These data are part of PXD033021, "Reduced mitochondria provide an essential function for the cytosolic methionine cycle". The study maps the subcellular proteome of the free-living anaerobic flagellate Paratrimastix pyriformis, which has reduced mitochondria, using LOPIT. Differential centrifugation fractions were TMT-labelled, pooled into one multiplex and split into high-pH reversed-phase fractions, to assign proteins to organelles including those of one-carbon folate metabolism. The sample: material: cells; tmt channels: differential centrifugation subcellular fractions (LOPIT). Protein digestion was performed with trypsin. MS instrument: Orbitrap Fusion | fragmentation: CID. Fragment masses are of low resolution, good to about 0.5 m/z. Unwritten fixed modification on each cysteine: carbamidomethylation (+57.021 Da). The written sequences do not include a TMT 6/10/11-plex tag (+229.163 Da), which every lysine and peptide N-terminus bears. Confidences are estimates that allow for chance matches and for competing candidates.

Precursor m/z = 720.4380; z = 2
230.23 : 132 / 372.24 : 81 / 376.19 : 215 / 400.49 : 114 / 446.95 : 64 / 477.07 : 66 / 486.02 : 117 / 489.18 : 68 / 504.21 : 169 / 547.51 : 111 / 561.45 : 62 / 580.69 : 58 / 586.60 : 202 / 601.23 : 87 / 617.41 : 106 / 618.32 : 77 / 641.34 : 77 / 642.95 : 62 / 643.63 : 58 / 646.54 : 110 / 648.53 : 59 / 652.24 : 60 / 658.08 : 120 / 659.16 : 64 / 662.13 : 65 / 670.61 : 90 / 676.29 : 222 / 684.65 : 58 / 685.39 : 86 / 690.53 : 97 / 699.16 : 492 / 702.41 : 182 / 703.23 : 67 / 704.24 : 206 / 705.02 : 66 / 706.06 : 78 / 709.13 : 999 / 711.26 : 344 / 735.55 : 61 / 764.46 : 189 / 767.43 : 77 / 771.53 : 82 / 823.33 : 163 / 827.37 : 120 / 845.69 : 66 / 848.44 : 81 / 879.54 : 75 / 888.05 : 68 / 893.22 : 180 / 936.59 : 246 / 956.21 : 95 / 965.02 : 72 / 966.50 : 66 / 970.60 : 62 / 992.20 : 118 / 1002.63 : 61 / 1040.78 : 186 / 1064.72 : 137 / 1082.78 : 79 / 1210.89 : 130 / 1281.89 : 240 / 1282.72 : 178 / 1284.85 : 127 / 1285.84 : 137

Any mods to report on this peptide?
None to report.

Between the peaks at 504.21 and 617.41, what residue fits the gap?
With a residue mass of 113.08, leucine or isoleucine (L/I) matches the gap of 113.20.

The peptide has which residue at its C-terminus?
K (lysine).

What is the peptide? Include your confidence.
GLFEFLQK - high, 99%

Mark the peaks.
mz,ion
711.26,precursor-18^2
936.59,b6
676.29,b4
376.19,y1
764.46,y4
504.21,y2
823.33,b5
617.41,y3
372.24,a2